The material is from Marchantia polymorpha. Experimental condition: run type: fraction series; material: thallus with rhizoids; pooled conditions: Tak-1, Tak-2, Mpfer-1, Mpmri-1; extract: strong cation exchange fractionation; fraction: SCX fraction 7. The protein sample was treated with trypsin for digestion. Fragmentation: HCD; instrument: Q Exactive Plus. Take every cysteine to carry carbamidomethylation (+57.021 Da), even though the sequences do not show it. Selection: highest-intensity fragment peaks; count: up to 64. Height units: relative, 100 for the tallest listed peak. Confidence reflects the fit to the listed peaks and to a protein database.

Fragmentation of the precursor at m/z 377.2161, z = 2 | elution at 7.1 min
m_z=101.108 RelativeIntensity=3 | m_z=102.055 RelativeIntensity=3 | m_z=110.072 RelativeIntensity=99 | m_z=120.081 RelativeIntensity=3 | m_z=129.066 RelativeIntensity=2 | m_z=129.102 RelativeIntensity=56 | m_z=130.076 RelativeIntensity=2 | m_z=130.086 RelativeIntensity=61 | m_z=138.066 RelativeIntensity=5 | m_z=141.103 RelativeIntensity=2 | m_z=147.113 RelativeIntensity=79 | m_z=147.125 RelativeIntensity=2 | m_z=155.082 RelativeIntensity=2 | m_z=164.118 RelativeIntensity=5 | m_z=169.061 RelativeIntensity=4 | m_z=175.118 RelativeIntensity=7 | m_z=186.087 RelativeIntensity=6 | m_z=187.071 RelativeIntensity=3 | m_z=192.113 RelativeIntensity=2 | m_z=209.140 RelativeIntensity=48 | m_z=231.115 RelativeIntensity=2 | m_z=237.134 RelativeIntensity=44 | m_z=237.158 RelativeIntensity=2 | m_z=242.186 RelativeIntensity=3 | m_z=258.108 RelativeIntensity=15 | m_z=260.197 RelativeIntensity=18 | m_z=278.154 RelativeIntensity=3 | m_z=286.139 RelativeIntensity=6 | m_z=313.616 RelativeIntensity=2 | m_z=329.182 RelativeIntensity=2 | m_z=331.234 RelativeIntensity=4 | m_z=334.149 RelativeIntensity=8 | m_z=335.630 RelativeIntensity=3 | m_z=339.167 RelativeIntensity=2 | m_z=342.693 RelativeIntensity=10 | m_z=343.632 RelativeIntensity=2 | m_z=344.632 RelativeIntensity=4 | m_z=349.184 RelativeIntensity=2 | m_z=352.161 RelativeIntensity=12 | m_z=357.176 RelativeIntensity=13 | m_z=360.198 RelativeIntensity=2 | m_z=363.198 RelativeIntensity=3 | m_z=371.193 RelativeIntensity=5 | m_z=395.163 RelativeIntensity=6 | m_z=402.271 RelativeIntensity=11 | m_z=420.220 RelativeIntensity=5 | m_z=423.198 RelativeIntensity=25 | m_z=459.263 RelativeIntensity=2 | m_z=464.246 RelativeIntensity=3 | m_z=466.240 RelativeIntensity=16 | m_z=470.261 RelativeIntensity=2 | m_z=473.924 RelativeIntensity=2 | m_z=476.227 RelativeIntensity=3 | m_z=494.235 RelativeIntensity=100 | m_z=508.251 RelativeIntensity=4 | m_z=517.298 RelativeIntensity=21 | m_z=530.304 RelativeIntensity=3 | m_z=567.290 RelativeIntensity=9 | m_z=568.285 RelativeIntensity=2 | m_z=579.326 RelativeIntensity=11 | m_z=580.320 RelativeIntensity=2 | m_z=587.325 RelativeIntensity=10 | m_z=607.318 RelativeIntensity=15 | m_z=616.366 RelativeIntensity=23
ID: HVDAAIK
Confidence in the match: almost certain, 99%
Next best: none
Modified residues: none; Elemental formula: C33H56N10O10; Mass error: -0.6 ppm; Bonds covered: 6 of 6; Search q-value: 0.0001; From protein: Peroxidase (AXG93_2956s1350, A0A176WD29); Location: 52-58; Organism: Marchantia polymorpha; Measured neutral mass: 752.418 Da; Residues the ladder does not order: none
What each peak is: 147.113 [y1], 260.197 [y2], 331.234 [y3], 402.271 [y4], 517.298 [y5], 616.366 [y6], 237.134 [b2], 352.161 [b3], 423.198 [b4], 494.235 [b5], 607.318 [b6], 129.102 [y1-H2O], 130.086 [y1-NH3], 242.186 [y2-H2O], 334.149 [b3-H2O], 476.227 [b5-H2O], 209.140 [a2], 466.240 [a5], 579.326 [a6], 187.071 [internal DA], 258.108 [internal DAA], 286.139 [internal VDA], 357.176 [internal VDAA], 371.193 [internal DAAI], 101.108 [immonium K], 110.072 [immonium H]